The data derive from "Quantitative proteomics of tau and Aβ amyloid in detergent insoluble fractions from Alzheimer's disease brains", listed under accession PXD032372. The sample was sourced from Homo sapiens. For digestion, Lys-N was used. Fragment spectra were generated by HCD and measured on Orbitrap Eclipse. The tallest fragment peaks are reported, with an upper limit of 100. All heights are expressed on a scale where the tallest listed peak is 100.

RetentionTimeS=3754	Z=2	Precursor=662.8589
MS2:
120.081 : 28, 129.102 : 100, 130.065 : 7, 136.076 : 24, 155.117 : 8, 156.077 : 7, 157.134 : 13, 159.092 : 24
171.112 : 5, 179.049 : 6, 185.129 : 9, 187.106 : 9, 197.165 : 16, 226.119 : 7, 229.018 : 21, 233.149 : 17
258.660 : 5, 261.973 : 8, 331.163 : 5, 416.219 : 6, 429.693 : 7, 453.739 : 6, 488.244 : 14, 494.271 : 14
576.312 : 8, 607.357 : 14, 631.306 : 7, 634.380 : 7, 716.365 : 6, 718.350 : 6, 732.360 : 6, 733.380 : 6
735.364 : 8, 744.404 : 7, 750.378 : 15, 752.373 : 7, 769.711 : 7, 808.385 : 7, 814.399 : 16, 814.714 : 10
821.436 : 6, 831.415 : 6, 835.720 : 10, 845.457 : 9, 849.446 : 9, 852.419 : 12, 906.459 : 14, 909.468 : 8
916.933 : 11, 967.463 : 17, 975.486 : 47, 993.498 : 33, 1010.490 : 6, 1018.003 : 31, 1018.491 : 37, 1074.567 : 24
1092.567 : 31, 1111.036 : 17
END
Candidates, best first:
  KASAAFSSVGSVIT (0.90)
Chemical formula: C58H97N15O20
Monoisotopic mass: 1323.7034 Da
Error: -0.1 ppm
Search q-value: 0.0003
Source protein: Tumor protein D52 (TPD52, P55327)
Residues whose order the peaks leave open: K1-F6, I13-T14
Annotated peaks:
120.081,immonium F
233.149,y2
331.163,internal-SSVG
416.219,b9-H2O^2
453.739,b10^2
488.244,b11-H2O^2
576.312,b6
732.360,b8-H2O
750.378,b8
849.446,b9
906.459,b10
975.486,b11-H2O
993.498,b11
1092.567,b12